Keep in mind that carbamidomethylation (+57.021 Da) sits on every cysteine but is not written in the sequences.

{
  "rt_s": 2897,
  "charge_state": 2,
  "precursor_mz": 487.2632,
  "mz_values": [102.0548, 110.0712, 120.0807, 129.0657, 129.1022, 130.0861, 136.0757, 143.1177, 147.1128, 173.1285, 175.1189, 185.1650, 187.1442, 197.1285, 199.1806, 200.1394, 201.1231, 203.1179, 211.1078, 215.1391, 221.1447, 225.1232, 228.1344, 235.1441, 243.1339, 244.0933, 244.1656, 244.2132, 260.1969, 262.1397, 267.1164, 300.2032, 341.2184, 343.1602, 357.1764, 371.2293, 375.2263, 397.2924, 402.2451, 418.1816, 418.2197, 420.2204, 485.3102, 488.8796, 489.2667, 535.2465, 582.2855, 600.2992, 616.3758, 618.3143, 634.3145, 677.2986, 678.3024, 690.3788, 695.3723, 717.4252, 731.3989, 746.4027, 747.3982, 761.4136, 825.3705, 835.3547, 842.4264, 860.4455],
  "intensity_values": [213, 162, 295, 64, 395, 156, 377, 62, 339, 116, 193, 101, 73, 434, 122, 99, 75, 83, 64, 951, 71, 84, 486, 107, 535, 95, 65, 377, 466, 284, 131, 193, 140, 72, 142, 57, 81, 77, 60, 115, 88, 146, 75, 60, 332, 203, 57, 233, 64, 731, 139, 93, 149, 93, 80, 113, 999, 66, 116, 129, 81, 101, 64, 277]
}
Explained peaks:
102.0548,a1
129.1022,y1-H2O
130.0861,y1-NH3
147.1128,y1
200.1394,internal-NI-CO
215.1391,a2
225.1232,b2-H2O
228.1344,internal-NI
243.1339,b2
244.0933,internal-EN
262.1397,y2
343.1602,internal-NID
357.1764,internal-LEN
375.2263,y3
489.2667,y4
600.2992,y5-H2O
618.3143,y5
731.3989,y6
Peptide call: ELLENIDK
Probability correct: 98%
Could also be: -
Modified residues: none
Theoretical neutral mass: 972.5128 Da
Error: -1.0 ppm
Share of listed intensity explained: 50%
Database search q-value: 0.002
Organism: Entamoeba histolytica
Order taken from the database: E1-L2

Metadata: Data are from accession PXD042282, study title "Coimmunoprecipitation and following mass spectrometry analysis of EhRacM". This sample is of Entamoeba histolytica HM-1:IMSS origin. Digest: trypsin. MS used: Orbitrap Fusion Lumos.